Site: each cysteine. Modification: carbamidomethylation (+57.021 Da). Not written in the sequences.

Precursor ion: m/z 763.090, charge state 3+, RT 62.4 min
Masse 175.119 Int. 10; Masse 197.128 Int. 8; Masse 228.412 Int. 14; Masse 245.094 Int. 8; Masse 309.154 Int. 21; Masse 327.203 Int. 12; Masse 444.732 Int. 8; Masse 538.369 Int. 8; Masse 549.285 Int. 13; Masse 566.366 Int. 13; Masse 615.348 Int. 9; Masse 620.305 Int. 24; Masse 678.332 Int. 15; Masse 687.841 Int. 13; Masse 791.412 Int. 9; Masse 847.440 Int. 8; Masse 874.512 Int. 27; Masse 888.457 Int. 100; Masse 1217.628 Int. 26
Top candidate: AKGLPVPPNPVDLTPLETLCR
Certainty: 0.90
Alternative assignments: -
Modified residues: only the fixed ones
Intensity explained: 82%
Bonds covered: 8 of 20
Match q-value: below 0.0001
From protein: Chitooligosaccharide deacetylase (CCNA_02236, A0A0H3CA64)
Neutral mass: 2286.248 Da
Peak annotations: 175.119 [y1]; 549.285 [y4]; 678.332 [y5]; 791.412 [y6]; 888.457 [y7]; 444.732 [y7^2]; 1217.628 [y10]; 566.366 [b6]; 874.512 [b9]; 538.369 [a6]; 197.128 [PV internal]; 309.154 [PPN internal]; 620.305 [PPNPVD internal]

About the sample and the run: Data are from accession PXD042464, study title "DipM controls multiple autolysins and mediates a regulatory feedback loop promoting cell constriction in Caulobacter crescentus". Sample from Caulobacter vibrioides. The proteins were cleaved with trypsin. Setup: Q Exactive Plus, HCD.